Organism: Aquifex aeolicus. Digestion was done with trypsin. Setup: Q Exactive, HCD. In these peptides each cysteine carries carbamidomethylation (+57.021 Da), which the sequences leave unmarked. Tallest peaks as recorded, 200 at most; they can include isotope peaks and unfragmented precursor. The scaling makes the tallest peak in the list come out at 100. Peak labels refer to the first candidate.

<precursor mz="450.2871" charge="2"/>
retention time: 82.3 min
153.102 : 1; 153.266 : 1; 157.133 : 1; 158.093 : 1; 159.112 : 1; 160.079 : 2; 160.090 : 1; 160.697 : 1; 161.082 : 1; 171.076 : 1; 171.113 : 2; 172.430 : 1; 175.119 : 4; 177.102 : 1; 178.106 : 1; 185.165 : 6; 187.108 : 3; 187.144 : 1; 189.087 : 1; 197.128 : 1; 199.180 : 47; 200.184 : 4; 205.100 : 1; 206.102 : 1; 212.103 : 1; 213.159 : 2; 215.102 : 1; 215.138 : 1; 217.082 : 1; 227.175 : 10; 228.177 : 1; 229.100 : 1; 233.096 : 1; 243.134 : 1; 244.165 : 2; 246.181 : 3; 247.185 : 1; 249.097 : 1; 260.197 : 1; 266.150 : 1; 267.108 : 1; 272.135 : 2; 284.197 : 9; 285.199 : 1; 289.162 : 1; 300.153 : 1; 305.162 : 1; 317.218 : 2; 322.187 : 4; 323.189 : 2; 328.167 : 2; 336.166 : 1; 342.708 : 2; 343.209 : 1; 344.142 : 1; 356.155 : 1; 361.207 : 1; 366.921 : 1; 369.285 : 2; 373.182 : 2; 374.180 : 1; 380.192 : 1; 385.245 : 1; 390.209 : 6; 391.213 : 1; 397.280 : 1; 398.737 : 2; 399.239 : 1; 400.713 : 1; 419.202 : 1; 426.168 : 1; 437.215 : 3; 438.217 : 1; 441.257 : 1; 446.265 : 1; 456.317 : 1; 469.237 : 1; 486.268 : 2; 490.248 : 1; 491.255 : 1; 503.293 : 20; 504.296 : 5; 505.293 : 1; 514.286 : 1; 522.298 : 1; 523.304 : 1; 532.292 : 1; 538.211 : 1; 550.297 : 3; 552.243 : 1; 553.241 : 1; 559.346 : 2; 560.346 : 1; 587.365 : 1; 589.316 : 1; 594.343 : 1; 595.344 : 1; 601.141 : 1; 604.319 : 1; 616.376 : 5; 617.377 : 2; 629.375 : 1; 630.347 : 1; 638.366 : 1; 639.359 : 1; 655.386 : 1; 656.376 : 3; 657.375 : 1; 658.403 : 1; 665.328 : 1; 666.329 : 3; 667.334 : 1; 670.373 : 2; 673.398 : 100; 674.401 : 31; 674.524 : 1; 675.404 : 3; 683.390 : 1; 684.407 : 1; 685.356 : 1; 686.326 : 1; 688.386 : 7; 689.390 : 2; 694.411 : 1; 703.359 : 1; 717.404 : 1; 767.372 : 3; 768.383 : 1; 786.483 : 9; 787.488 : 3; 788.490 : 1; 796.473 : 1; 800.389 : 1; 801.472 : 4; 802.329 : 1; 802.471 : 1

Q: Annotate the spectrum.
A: 175.119 -> y1+, 289.162 -> y2+, 390.209 -> y3+, 503.293 -> y4+, 616.376 -> y5+, 673.398 -> y6+, 786.483 -> y7+, 227.175 -> b2+, 284.197 -> b3+, 397.280 -> b4+, 158.093 -> y1-NH3+, 272.135 -> y2-NH3+, 373.182 -> y3-NH3+, 486.268 -> y4-NH3+, 655.386 -> y6-H2O+, 656.376 -> y6-NH3+, 199.180 -> a2+, 369.285 -> a4+, 171.113 -> internal IG, 187.144 -> internal LT-CO, 197.128 -> internal LT-H2O, 215.138 -> internal LT, 385.245 -> internal GILT, 200.184 -> a2+ iso1, 228.177 -> b2+ iso1, 285.199 -> b3+ iso1, 391.213 -> y3+ iso1, 504.296 -> y4+ iso1, 617.377 -> y5+ iso1, 657.375 -> y6-NH3+ iso1, 674.401 -> y6+ iso1, 675.404 -> y6+ iso2, 787.488 -> y7+ iso1, 788.490 -> y7+ iso2

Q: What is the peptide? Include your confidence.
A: {"LIGILTNR": "99%"}

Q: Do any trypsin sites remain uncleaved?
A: Zero missed sites.

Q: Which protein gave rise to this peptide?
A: Inosine-5'-monophosphate dehydrogenase (guaB, O67820), residues 133 to 140.

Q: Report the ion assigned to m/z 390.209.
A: The peak at m/z 390.209 belongs to y3+, i.e. the last 3 residues (TNR), charge 1+.

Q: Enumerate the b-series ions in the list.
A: b2, b3 and b4.